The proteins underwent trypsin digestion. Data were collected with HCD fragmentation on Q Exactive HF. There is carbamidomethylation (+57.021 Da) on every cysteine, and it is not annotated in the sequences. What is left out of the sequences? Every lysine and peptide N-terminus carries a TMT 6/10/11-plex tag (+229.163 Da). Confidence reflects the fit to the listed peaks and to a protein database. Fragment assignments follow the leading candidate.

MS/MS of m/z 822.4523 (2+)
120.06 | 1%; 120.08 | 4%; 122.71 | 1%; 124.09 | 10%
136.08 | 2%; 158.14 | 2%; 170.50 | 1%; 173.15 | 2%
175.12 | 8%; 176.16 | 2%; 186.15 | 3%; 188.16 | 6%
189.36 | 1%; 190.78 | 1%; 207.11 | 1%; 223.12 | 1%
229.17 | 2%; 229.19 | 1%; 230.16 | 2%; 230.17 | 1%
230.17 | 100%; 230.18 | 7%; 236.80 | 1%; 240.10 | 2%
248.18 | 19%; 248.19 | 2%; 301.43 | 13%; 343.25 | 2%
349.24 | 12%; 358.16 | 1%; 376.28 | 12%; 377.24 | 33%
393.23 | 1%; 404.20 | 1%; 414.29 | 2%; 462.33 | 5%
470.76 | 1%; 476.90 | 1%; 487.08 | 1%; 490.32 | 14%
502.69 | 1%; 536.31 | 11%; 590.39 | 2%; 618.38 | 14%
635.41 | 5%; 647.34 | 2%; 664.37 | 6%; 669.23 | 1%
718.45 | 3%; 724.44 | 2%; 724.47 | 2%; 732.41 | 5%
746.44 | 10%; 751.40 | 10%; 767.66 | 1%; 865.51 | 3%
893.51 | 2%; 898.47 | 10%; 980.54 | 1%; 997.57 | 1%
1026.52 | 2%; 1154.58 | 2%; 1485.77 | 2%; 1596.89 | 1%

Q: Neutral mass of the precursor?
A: 1642.890 Da. Working: subtract the proton mass 1.00728 from the m/z, then multiply by 2.

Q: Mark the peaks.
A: cleaved tag = 230.17, b(1) = 377.24, b(2) = 490.32, b(3) = 618.38, a(1) = 349.24, y(1) = 376.28, y(2) = 536.31, y(4) = 751.40, b(4) = 746.44, y(5) = 898.47, y(3) = 664.37, a(2) = 462.33, immonium F = 120.08, a(4) = 718.45, a(5) = 865.51, y(6) = 1026.52, b(5) = 893.51, a(3) = 590.39, y(3)-NH3 = 647.34, y(7) = 1154.58, b(6) = 980.54

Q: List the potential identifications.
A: FIQQFSQCK [very strong]

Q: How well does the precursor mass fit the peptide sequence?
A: The deviation from the calculated m/z of 822.4526 is -0.4 ppm.